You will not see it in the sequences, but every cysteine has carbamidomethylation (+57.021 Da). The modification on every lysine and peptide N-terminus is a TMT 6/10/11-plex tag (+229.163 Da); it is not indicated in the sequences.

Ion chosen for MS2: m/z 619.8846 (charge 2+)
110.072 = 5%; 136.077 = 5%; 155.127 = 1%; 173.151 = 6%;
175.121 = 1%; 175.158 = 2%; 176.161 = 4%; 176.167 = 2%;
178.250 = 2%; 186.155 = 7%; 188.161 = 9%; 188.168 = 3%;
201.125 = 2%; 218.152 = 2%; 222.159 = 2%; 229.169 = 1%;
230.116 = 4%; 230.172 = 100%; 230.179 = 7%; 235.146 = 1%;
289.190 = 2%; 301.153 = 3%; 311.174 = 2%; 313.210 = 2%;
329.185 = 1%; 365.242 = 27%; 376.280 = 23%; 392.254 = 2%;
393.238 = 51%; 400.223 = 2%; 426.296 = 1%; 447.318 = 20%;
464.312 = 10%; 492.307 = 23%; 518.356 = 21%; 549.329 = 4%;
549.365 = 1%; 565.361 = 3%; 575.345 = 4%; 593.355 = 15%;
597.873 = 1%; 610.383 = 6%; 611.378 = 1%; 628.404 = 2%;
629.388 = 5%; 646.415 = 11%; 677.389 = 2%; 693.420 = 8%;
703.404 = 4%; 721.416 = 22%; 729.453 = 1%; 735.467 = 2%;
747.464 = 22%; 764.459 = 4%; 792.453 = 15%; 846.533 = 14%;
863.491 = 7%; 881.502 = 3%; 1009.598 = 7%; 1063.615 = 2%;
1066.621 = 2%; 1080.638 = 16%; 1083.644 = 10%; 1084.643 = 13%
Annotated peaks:
ion	m/z
y1 +K	376.280
y2 +A	447.318
y3 +A	518.356
y4 +Q	646.415
y5 +T	747.464
y6 +V	846.533
b1 +Y	393.238
b2 +V	492.307
b3 +T	593.355
b4 +Q	721.416
b5 +A	792.453
b6 +A	863.491
y4-H2O	628.404
y4-NH3	629.388
y5-H2O	729.453
b3-H2O	575.345
b4-H2O	703.404
a1	365.242
a2	464.312
a3	565.361
a4	693.420
a5	764.459
int(VT)	201.125
int(TQ)	230.116
int(TQA)	301.153
int(VTQ-H2O)	311.174
int(VTQ)	329.185
int(VTQA)	400.223
immonium Y	136.077
whole tag	230.172
Match: YVTQAAK
Confidence in the match: 0.99
Close rivals: none found
Modified residues: only the fixed ones
Monoisotopic mass: 1237.7436 Da
Bond coverage: 6 of 6
Protein match: Radical sam protein, putative (Dhaf_4340, B8FUS5)
Protein positions: 100-106
Residues the ladder does not order: none

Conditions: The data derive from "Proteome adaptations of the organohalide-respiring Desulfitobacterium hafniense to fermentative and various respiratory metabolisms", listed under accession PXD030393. The material is from Desulfitobacterium hafniense DCB-2. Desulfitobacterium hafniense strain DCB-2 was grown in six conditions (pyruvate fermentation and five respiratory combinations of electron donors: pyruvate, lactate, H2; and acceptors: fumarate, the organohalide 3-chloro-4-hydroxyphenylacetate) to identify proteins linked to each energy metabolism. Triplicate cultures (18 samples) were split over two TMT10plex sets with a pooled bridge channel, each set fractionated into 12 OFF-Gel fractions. Experimental condition: strain: DCB-2; material: cells; extract: OFF-Gel peptide fraction; fraction: 12. Peptides were produced with trypsin as the protease. These are HCD spectra acquired on Orbitrap Fusion Lumos.